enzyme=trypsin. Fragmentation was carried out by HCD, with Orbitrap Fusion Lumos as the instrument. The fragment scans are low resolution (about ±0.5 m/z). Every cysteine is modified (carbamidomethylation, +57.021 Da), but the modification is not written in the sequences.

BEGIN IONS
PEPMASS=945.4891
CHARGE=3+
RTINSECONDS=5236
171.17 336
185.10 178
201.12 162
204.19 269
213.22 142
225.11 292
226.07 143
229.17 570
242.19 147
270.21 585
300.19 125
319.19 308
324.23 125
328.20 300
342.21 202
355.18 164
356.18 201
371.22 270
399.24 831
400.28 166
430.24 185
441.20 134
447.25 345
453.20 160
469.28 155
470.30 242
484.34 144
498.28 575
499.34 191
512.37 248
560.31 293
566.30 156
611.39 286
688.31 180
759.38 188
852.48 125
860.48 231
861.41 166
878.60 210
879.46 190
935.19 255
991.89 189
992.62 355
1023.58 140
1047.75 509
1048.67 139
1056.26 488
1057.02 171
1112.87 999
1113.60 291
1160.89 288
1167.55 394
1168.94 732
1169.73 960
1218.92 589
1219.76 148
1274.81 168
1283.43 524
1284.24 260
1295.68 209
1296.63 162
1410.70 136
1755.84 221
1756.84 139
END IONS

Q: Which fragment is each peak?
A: 171.17 = b2 | 204.19 = y2 | 242.19 = a3 | 270.21 = b3 | 319.19 = y3 | 371.22 = a4 | 399.24 = b4 | 400.28 = b4 M+1 | 430.24 = y4-17 | 447.25 = y4 | 470.30 = a5 | 498.28 = b5 | 499.34 = b5 M+1 | 512.37 = y9^2 | 560.31 = y5 | 611.39 = b6 | 688.31 = y6 | 759.38 = y7 | 852.48 = b8 | 860.48 = y8 | 878.60 = y16^2 | 935.19 = y17^2 | 991.89 = y18^2 | 1023.58 = y9 | 1056.26 = y19^2 | 1112.87 = y20^2 | 1167.55 = y11 | 1168.94 = y21^2 | 1218.92 = y22^2 | 1283.43 = y23^2 | 1295.68 = y12 | 1296.63 = y12 M+1 | 1410.70 = y13 | 1755.84 = y16 | 1756.84 = y16 M+1

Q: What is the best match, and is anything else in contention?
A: GLVEVIIQNLSEEDKGSYTAQLQDGK - 99%

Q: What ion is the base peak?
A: The ion observed at m/z 1112.87 is y20^2. It represents the last 20 residues (IQNLSEEDKGSYTAQLQDGK), charge 2+.